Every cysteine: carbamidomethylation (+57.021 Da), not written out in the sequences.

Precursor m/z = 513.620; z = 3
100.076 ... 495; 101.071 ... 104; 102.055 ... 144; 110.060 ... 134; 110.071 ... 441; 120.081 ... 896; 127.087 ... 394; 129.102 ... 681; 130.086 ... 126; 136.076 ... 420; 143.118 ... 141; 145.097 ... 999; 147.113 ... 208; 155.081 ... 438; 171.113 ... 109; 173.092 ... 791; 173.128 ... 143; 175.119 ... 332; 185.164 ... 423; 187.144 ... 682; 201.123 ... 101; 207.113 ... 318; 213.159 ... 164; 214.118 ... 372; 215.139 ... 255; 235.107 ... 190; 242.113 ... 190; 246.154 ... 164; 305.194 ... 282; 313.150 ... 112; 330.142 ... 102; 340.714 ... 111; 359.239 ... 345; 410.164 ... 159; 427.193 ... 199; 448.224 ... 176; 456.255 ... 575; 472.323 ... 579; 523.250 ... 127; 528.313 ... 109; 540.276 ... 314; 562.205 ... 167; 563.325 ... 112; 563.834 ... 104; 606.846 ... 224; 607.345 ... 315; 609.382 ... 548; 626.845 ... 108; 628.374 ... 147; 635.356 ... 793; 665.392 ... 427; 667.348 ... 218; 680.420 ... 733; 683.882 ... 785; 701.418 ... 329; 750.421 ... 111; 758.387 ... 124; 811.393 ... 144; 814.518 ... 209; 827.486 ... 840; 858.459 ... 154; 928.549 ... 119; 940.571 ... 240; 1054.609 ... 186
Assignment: ATPGSANLFAHLIAR
Estimated confidence: 0.99
Formula: C69H111N21O19
Monoisotopic mass: 1537.8365 Da
Share of listed intensity explained: 58%
Bonds covered: 13 of 14
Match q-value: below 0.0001
Residues whose order the peaks leave open: A1-T2
Fragment matches:
mz,ion
110.07,imm(H)
120.08,imm(F)
145.10,a2
155.08,b2-H2O
173.09,b2
175.12,y1
242.11,int PGS
246.15,y2
305.19,y5^2+
313.15,int PGSA
330.14,int GSAN
340.71,y6^2+
359.24,y3
427.19,int PGSAN
456.26,y13^3+
472.32,y4
540.28,int PGSANL
563.33,y10^2+
606.85,y11^2+
607.35,y11^2+ M+1
609.38,y5
626.85,y12-NH3^2+
635.36,y12^2+
680.42,y6
683.88,y13^2+
827.49,y7
940.57,y8
1054.61,y9

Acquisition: enzyme=trypsin. The instrument in this experiment was Orbitrap Exploris 480; ions were fragmented by HCD.